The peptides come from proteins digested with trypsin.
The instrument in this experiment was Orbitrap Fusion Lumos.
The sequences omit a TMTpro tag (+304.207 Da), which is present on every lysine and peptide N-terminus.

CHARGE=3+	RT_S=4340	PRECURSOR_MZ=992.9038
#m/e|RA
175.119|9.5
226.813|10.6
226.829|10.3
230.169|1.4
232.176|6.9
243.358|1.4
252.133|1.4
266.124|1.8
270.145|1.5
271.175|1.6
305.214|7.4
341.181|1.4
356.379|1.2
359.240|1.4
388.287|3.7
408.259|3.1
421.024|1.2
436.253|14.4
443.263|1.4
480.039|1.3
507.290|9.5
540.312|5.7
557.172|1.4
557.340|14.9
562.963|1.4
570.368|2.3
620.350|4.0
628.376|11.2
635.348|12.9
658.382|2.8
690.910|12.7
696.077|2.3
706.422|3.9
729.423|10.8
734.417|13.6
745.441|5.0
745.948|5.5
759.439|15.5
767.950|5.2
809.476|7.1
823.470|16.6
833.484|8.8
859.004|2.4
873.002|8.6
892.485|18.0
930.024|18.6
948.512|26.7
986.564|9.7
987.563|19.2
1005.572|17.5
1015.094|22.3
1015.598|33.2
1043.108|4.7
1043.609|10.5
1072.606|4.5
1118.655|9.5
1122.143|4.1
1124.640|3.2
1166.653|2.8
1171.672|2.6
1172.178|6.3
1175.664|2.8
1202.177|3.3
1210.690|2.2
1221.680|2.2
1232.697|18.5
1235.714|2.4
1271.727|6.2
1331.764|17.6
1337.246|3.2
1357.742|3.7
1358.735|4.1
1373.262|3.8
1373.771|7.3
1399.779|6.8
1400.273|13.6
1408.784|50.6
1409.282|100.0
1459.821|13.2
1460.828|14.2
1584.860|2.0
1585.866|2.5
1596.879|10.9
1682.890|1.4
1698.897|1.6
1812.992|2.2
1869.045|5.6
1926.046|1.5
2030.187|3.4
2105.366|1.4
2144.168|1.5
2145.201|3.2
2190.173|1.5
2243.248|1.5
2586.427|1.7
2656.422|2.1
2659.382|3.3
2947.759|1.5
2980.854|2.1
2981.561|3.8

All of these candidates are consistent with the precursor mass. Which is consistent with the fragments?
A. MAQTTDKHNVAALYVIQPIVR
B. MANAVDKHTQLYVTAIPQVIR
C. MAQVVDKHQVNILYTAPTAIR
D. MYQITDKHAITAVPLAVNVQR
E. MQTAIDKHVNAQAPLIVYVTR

Option C. b and y ion matches: 6 for A, 4 for B, 32 for C, 2 for D and 2 for E.

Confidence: 99%
Fragment ions: y1 at 175.119, y3 at 359.240, y5 at 557.340, y6 at 628.376, y7 at 729.423, y8 at 892.485, y9 at 1005.572, y10 at 1118.655, y11 at 1232.697, y12 at 1331.764, y13 at 1459.821, y14 at 1596.879, y15²⁺ at 1015.094, y16²⁺ at 1072.606, y17²⁺ at 1122.143, y18²⁺ at 1171.672, y19²⁺ at 1235.714, b1 at 436.253, b2 at 507.290, b3 at 635.348, b4 at 734.417, b5 at 833.484, b6 at 948.512, b7²⁺ at 690.910, b8²⁺ at 759.439, b9²⁺ at 823.470, b10²⁺ at 873.002, b11²⁺ at 930.024, b12²⁺ at 986.564, b13²⁺ at 1043.108, b14²⁺ at 1124.640, b16²⁺ at 1210.690, y2-NH3 at 271.175, y4-NH3 at 443.263, y5-NH3 at 540.312, y9-H2O at 987.563, b15-NH3²⁺ at 1166.653, b16-NH3²⁺ at 1202.177, a1 at 408.259, a4 at 706.422, int. TAP-H2O at 252.133, int. HQ at 266.124, int. TAP at 270.145, int. APTA at 341.181, int. KH at 570.368, whole tag at 305.214, y15²⁺ 13C at 1015.598, b13²⁺ 13C at 1043.609, y18²⁺ 13C at 1172.178, y13 13C at 1460.828